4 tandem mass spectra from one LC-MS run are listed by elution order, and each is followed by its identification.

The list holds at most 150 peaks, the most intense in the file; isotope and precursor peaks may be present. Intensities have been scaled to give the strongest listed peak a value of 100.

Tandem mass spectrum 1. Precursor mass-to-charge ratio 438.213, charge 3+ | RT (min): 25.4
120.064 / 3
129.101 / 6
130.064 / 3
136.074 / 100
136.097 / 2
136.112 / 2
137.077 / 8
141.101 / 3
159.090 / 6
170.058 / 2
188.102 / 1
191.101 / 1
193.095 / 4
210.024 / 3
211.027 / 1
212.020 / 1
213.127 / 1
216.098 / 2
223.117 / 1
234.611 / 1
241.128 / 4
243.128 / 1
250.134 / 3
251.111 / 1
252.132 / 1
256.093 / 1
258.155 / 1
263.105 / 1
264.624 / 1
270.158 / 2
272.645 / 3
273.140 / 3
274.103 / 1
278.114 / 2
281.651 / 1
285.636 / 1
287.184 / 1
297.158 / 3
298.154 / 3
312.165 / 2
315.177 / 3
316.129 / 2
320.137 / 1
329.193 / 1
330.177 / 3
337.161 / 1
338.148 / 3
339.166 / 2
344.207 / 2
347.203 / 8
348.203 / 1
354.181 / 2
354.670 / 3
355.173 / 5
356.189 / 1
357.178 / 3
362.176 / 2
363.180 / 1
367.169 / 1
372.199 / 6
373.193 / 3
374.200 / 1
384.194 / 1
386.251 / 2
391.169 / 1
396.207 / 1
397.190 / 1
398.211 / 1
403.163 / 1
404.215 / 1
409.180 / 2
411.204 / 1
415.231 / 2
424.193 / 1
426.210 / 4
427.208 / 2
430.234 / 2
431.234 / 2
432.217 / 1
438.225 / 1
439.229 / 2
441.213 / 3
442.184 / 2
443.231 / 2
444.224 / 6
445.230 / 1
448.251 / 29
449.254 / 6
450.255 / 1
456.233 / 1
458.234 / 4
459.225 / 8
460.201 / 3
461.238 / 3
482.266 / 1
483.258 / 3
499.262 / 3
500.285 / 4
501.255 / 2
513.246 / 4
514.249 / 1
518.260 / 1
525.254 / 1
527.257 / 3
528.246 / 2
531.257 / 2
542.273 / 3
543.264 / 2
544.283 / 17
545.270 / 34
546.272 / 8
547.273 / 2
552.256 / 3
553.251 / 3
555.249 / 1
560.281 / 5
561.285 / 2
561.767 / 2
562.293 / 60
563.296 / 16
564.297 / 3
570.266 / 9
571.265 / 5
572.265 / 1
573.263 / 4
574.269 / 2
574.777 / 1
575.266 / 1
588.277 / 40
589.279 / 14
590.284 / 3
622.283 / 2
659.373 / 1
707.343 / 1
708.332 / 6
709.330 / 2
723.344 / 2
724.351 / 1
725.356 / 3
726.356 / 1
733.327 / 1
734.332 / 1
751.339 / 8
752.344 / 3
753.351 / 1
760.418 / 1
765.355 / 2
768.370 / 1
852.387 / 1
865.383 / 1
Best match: KWESGYNTRAT (very strong)
PTMs: none; Elemental formula: C57H85N17O19; Observed mass: 1311.617 Da
Fragment assignments: y1 = 120.064; imm(Y) = 136.074; imm(Y) isotope = 137.077; imm(W) = 159.090; internal NT-CO = 188.102; y2 = 191.101; internal NT = 216.098; internal ESG-H2O = 256.093; internal TR = 258.155; y5-H2O 2+ = 272.645; y5-NH3 2+ = 273.140; internal ESG = 274.103; internal YN = 278.114; y5 2+ = 281.651; b5-H2O 2+ = 285.636; a2 = 287.184; b2-NH3 = 298.154; b2 = 315.177; internal WE = 316.129; y3-H2O = 329.193; y3-NH3 = 330.177; y3 = 347.203; y3 isotope = 348.203; y6-H2O 2+ = 354.181; y6-NH3 2+ = 354.670; b6-H2O 2+ = 367.169; internal NTR = 372.199; internal WES = 403.163; b7-H2O 2+ = 424.193; b3-H2O = 426.210; y4-H2O = 430.234; internal NTRA = 443.231; b3 = 444.224; b3 isotope = 445.230; y4 = 448.251; y4 isotope = 449.254; y4 2nd isotope = 450.255; b4-H2O = 513.246; b4-H2O isotope = 514.249; b4 = 531.257; y5-H2O = 544.283; y5-NH3 = 545.270; y5-NH3 isotope = 546.272; y5-NH3 2nd isotope = 547.273; b9-NH3 2+ = 553.251; a5 = 560.281; a5 isotope = 561.285; b9 2+ = 561.767; y5 = 562.293; y5 isotope = 563.296; y5 2nd isotope = 564.297; b5-H2O = 570.266; b5-H2O isotope = 571.265; b5-H2O 2nd isotope = 572.265; b5 = 588.277; b5 isotope = 589.279; b5 2nd isotope = 590.284; y6-H2O = 707.343; y6-NH3 = 708.332; y6-NH3 isotope = 709.330; a6 = 723.344; a6 isotope = 724.351; y6 = 725.356; y6 isotope = 726.356; b6-H2O = 733.327; b6-H2O isotope = 734.332; b6 = 751.339; b6 isotope = 752.344; b6 2nd isotope = 753.351; y7-NH3 = 765.355; y8-NH3 = 852.387; b7 = 865.383

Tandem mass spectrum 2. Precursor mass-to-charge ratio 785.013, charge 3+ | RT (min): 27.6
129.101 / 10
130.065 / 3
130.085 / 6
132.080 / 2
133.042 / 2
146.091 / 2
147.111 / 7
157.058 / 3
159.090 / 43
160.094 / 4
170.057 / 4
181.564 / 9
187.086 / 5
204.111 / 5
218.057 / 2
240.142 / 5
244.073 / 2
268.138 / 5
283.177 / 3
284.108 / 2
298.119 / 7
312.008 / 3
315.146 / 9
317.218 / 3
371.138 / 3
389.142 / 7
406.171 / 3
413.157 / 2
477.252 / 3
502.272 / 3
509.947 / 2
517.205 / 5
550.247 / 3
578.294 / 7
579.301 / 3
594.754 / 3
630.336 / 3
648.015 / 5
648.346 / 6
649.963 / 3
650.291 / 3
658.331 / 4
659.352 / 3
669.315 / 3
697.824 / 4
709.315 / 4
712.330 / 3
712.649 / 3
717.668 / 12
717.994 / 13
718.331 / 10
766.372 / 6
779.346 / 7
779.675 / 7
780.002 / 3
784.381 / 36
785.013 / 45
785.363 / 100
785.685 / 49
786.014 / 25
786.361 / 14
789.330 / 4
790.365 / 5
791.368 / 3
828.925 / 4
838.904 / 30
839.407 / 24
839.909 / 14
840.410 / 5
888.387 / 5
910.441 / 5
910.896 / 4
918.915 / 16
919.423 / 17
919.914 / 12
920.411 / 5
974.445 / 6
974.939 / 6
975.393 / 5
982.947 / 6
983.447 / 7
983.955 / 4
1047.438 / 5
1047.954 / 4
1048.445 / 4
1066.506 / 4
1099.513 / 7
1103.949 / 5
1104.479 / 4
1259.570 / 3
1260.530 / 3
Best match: SDWQC[Carbamidomethyl]PGKKRC[Carbamidomethyl]C[Carbamidomethyl]PDTC[Carbamidomethyl]GIK (very strong)
PTMs: carbamidomethylation on C5, carbamidomethylation on C11, carbamidomethylation on C12 and carbamidomethylation on C16; Elemental formula: C95H153N31O31S4; Observed mass: 2352.017 Da
Fragment assignments: y1-H2O = 129.101; y1-NH3 = 130.085; imm(C(cam)) = 133.042; y1 = 147.111; imm(W) = 159.090; imm(W) isotope = 160.094; internal C[Carbamidomethyl]G = 218.057; internal PGK = 283.177; internal WQ = 315.146; y3 = 317.218; b3-H2O = 371.138; b3 = 389.142; y4 = 477.252; b4 = 517.205; y5 = 578.294; y5 isotope = 579.301; y11 2+ = 697.824; prec-NH3 3+ = 779.346; prec-NH3 3+ isotope = 779.675; prec 3+ = 785.013; y7 = 790.365; y7 isotope = 791.368; y14 2+ = 838.904; y14 2+ isotope = 839.407; y14 2+ 2nd isotope = 839.909; y14 2+ 3rd isotope = 840.410; b14 2+ = 888.387; y15 2+ = 918.915; y15 2+ isotope = 919.423; y16-NH3 2+ = 974.445; y16-NH3 2+ isotope = 974.939; y16 2+ = 982.947; y16 2+ isotope = 983.447; y16 2+ 2nd isotope = 983.955; b17 2+ = 1047.438; b18 2+ = 1103.949

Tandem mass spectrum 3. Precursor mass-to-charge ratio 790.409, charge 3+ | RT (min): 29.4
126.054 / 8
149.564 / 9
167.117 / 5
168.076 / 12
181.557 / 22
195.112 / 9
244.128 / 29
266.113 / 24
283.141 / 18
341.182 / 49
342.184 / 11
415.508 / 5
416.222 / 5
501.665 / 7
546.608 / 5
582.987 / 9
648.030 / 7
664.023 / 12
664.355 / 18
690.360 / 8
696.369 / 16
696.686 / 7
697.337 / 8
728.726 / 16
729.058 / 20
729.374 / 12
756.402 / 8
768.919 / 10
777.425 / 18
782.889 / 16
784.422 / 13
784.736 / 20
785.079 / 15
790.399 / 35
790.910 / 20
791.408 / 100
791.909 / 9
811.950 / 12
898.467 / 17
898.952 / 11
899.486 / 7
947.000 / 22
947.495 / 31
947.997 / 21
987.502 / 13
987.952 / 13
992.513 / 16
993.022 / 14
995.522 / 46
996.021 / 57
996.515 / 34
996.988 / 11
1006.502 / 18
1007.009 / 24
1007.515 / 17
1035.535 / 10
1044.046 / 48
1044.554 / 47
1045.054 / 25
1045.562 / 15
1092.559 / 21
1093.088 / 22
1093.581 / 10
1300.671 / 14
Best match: QGPPPPPQGGRPPRPAQGQQPPQ (strong)
PTMs: none; Elemental formula: C103H161N35O30; Observed mass: 2368.205 Da
Fragment assignments: internal PP-CO = 167.117; b2-H2O = 168.076; internal PP = 195.112; y2 = 244.128; b3-NH3 = 266.113; b3 = 283.141; y3 = 341.182; y3 isotope = 342.184; y20 3+ = 696.369; prec-NH3 3+ = 784.736; y17 2+ = 898.467; y18 2+ = 947.000; y18 2+ isotope = 947.495; y18 2+ 2nd isotope = 947.997; y19 2+ = 995.522; y19 2+ isotope = 996.021; y19 2+ 2nd isotope = 996.515; b20-NH3 2+ = 1006.502; b20-NH3 2+ isotope = 1007.009; b20-NH3 2+ 2nd isotope = 1007.515; y20-NH3 2+ = 1035.535; y20 2+ = 1044.046; y20 2+ isotope = 1044.554; y20 2+ 2nd isotope = 1045.054; y20 2+ 3rd isotope = 1045.562; y21 2+ = 1092.559; y12 = 1300.671

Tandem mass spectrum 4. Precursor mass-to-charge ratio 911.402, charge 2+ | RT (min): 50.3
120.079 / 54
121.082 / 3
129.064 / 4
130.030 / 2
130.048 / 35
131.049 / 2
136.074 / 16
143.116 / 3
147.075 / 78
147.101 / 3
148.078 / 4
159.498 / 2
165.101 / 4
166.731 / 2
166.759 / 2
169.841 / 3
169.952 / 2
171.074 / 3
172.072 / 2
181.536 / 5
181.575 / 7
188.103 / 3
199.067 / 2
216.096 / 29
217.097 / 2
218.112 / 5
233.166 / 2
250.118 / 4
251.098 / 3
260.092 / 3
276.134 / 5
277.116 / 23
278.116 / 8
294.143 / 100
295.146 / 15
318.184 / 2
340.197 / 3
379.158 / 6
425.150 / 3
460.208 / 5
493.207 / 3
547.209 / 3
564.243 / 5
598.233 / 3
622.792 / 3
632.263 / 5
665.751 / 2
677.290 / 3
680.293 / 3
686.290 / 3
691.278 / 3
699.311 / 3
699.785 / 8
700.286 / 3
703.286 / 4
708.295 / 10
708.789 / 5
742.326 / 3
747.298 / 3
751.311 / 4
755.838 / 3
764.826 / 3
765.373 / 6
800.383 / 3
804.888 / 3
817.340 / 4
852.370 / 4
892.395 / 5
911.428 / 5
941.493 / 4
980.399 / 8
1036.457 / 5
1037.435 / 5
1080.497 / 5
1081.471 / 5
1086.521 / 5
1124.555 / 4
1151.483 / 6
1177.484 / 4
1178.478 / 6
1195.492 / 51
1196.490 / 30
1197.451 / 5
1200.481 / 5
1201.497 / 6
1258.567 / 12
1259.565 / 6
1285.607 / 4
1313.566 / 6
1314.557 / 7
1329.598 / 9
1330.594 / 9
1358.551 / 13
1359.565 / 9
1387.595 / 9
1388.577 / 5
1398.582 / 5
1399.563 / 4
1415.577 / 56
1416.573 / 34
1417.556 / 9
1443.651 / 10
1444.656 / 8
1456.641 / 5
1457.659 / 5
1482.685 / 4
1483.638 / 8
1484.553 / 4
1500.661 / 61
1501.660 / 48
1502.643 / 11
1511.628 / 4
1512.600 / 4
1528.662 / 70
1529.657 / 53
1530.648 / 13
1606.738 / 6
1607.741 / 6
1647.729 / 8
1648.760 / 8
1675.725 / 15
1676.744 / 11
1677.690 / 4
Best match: TNYNAGDRSTDYGIFQ (very strong)
PTMs: none; Elemental formula: C78H112N22O29; Observed mass: 1820.789 Da
Fragment assignments: imm(F) = 120.079; imm(F) isotope = 121.082; y1-H2O = 129.064; y1-NH3 = 130.048; imm(Y) = 136.074; y1 = 147.075; y1 isotope = 148.078; a2 = 188.103; b2-NH3 = 199.067; b2 = 216.096; b2 isotope = 217.097; y2-H2O = 276.134; y2-NH3 = 277.116; y2 = 294.143; y2 isotope = 295.146; b3 = 379.158; b4 = 493.207; b5-NH3 = 547.209; b5 = 564.243; b13-NH3 2+ = 699.785; b13-NH3 2+ isotope = 700.286; b13 2+ = 708.295; y6 = 742.326; b14-H2O 2+ = 755.838; b14 2+ = 764.826; y15-NH3 2+ = 852.370; b8 = 892.395; y9 = 1086.521; b11-H2O = 1177.484; b11-NH3 = 1178.478; b11 = 1195.492; b11 isotope = 1196.490; y11 = 1258.567; y11 isotope = 1259.565; y12 = 1329.598; y12 isotope = 1330.594; b12 = 1358.551; b12 isotope = 1359.565; b13 = 1415.577; b13 isotope = 1416.573; y13 = 1443.651; y13 isotope = 1444.656; a14 = 1500.661; a14 isotope = 1501.660; b14-NH3 = 1511.628; b14 = 1528.662; b14 isotope = 1529.657; b14 2nd isotope = 1530.648; y14 = 1606.738; y14 isotope = 1607.741; a15 = 1647.729; b15 = 1675.725

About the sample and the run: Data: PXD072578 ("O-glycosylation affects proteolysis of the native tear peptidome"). The sample analysed here came from Homo sapiens. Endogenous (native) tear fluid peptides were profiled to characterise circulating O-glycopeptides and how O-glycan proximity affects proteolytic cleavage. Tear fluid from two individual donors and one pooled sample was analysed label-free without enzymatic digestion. Conditions of this sample: material: tear fluid; extract: endogenous peptides (10 kDa filtrate). The experiment did not involve protease digestion of the sample. The instrument was Orbitrap Eclipse, and the fragmentation method was HCD.